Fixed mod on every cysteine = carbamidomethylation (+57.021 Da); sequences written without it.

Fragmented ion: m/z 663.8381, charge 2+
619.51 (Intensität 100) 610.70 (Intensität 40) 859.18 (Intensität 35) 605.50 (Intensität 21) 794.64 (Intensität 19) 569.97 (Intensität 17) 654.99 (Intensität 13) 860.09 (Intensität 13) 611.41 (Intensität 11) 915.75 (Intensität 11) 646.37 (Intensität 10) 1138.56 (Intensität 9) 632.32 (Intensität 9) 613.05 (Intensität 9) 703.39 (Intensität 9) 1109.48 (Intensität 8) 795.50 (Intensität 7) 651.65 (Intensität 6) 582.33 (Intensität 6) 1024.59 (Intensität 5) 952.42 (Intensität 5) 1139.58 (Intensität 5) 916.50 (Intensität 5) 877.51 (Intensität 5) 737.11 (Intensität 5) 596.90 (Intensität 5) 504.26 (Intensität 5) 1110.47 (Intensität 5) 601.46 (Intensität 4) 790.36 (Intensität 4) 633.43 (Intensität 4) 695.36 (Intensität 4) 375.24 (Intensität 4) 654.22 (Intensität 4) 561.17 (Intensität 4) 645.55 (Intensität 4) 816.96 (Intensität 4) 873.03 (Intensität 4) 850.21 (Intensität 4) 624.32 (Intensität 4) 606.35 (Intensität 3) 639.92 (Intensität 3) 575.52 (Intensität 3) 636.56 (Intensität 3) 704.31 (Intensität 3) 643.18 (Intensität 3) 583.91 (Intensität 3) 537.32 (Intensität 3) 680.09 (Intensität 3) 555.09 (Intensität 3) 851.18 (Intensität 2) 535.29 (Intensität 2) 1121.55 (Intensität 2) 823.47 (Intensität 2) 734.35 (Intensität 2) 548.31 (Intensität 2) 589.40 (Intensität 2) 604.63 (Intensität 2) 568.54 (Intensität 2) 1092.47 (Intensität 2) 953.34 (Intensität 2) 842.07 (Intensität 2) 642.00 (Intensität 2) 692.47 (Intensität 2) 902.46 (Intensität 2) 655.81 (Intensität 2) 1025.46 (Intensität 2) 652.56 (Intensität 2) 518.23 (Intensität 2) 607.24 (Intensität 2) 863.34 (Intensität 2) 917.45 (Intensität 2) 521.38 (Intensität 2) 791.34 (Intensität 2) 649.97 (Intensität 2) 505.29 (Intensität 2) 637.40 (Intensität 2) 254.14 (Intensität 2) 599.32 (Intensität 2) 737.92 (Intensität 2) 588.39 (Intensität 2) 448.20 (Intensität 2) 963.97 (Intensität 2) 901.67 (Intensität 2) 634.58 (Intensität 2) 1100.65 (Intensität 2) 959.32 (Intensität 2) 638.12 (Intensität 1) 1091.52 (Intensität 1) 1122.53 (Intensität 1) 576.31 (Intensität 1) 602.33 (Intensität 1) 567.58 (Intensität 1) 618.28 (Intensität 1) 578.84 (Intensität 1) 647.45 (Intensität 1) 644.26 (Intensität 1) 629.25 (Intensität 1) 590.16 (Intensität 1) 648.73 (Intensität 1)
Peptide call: KFVEGAASSFNVA
Confidence: secure
PTMs: none; Formula: C60H91N15O19; Theoretical neutral mass: 1325.6616 Da; Intensity explained: 39%; Cleavages seen: 9 of 12; From protein: 23 kDa subunit of oxygen evolving system of photosystem II (KP509_04G078400, A0A8T2UUK2); Protein positions: 259-271; Taxon: Ceratopteris richardii; Measured neutral mass: 1325.662 Da; Stretches of unproven order: K1-V3, G5-A6
Fragment matches: 375.24 b3, 504.26 b4, 505.29 b4 M+1, 537.32 y5, 569.97 b11(2+), 619.51 b12(2+), 624.32 y6, 632.32 b6, 633.43 b6 M+1, 654.99 parent-18(2+), 695.36 y7, 703.39 b7, 704.31 b7 M+1, 790.36 b8, 791.34 b8 M+1, 823.47 y9, 877.51 b9, 952.42 y10, 953.34 y10 M+1, 1024.59 b10, 1025.46 b10 M+1, 1121.55 b11-17, 1122.53 b11-17 M+1, 1138.56 b11, 1139.58 b11 M+1

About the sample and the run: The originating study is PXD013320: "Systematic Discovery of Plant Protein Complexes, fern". Sample: Ceratopteris richardii. Digest: trypsin. MS used: Orbitrap Fusion. MS2 resolution: low (0.5 m/z tolerance).